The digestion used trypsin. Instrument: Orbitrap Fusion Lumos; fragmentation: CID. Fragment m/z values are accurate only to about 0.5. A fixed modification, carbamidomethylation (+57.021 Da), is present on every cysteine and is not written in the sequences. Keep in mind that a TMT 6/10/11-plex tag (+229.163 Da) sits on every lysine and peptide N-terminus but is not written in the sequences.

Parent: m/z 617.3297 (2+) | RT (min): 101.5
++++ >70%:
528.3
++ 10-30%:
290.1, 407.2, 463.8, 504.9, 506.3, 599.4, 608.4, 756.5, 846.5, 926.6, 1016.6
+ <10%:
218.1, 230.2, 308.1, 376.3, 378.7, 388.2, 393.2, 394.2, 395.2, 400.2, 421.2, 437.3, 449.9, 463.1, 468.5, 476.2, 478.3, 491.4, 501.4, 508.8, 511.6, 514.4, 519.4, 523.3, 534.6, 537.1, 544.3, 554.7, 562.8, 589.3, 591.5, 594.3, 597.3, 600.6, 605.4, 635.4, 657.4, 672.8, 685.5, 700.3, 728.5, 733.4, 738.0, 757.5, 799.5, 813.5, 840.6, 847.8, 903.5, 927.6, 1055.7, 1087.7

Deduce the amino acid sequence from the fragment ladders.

Precursor m/z 617.3297, charge 2+, neutral mass 1232.645 Da.

Starting from a proton (1.007), the b series reads from the N-terminus:
b1 393.2: +392.2 = Y with the terminal +229.16
b2 506.3: +113.1 = L/I
b4 756.5: +250.2 = possibly H + L/I, or S + Y (order not shown)
b5 813.5: +57.0 = G
b6 926.6: +113.1 = L/I
b7 1055.7: +129.1 = E
The whole peptide (MH+ - H2O) lies 159.9 above the last b ion, matching C(+57.02)

So far the sequence reads YL<250.2>GLEC, with masses in place of the unread parts. L is written for L/I.

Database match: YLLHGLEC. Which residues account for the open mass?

- LH: calculated 250.143, observed 250.2
Total: 1232.643 Da calculated, 1232.645 Da from the precursor.

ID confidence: 99%
What each peak is:
308.1: y(2) +EC
421.2: y(3) +L
393.2: b(1) +Y
506.3: b(2) +L
756.5: b(4) +LH
378.7: b(4)^2
813.5: b(5) +G
407.2: b(5)^2
926.6: b(6) +L
463.8: b(6)^2
1055.7: b(7) +E
528.3: b(7)^2
290.1: y(2)-18
597.3: y(5)-18
591.5: a(3)
608.4: precursor-18^2
757.5: b(4) 13C
927.6: b(6) 13C